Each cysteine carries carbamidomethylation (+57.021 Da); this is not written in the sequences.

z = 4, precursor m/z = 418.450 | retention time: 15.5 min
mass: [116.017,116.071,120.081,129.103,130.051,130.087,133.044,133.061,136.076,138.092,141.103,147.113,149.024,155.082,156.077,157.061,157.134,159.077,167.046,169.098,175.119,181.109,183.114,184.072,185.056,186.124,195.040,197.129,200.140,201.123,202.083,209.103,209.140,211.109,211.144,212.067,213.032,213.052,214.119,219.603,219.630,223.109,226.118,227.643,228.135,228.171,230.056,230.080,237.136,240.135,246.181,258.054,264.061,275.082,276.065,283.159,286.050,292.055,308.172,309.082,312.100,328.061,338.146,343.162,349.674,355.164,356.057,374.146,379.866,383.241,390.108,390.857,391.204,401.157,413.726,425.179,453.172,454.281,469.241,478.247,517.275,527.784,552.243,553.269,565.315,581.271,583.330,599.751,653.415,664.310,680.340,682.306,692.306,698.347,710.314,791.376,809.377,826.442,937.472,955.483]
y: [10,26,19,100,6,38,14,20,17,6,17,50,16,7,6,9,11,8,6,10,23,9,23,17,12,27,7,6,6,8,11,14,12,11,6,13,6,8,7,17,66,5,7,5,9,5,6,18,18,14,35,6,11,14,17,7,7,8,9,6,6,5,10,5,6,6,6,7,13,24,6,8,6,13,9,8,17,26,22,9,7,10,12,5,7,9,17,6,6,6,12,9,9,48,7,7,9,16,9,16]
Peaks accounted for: 147.11 y1, 246.18 y2, 383.24 y3, 454.28 y4, 227.64 y4^2, 698.35 y6, 349.67 y6^2, 826.44 y7, 413.73 y7^2, 955.48 y8, 478.25 y8^2, 527.78 y9^2, 228.14 b2, 343.16 b3, 129.10 y1-H2O, 130.09 y1-NH3, 228.17 y2-H2O, 565.32 y5-H2O, 283.16 y5-H2O^2, 680.34 y6-H2O, 937.47 y8-H2O, 469.24 y8-H2O^2, 211.11 b2-NH3, 200.14 a2, 308.17 internal AHV, 338.15 internal EAH, 390.11 internal NDC, 453.17 internal DEAH, 133.04 imm C(cam)
Matches:
#1 INDCNVEKDEAHVK, probability 0.99
Modifications: only the fixed ones | Chemical formula: C68H111N21O26S | Theoretical neutral mass: 1669.7730 Da | Intensity explained: 40% | Cleavages seen: 10 of 13 | From protein: Merozoite surface protein 1 (MSP1, Q8I0U8) | Location: 1525-1538 | Residues whose order the peaks leave open: I1-N2, C4-N5, D9-E10

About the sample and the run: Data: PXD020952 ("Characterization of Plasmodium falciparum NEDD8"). Sample source (organism): Plasmodium falciparum D10. Sample details: strain: D10; material: asexual erythrocytic stage parasites (saponin-isolated); treatment: anti-HA immunoprecipitation; medium: RPMI1640-albumax in human erythrocytes; time: asynchronous culture; extract: anti-HA immunoprecipitate, in-gel trypsin digest. Proteolysis: trypsin. Which instrument and fragmentation? Q Exactive HF and HCD.